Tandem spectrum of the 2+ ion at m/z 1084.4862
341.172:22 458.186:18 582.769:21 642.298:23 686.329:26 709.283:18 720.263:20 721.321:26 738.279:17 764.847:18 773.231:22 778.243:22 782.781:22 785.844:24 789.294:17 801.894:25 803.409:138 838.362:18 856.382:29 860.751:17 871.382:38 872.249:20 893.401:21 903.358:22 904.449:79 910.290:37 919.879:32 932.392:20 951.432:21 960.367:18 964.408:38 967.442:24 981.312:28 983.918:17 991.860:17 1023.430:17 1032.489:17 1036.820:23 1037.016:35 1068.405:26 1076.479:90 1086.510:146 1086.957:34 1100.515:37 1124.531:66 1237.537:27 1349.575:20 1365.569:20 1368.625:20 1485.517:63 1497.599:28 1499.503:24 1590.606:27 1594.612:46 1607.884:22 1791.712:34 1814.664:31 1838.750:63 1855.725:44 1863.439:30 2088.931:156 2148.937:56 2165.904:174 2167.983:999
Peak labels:
y7	803.409
y8	904.449
y10	1124.531
b7	686.329
b13	1365.569
First choice: GASLEEVNDEGYTPLM(ox)EAAR (prob. 0.90)
Modified residues: oxidation on M16
Explained intensity: 10%
Backbone bonds with an ion: 4 of 19
Source protein: Ankyrin repeat domain-containing protein 17 (ANKRD17, O75179)
Residues: 490-509
Order taken from the database: G1-V7, N8-E10, G11-Y12, P14-R20

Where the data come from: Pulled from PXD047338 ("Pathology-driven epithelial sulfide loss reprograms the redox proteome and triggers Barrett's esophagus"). The sample originates from Homo sapiens. Sample conditions: material: esophageal biopsy. enzyme=trypsin. Which instrument? timsTOF Pro 2.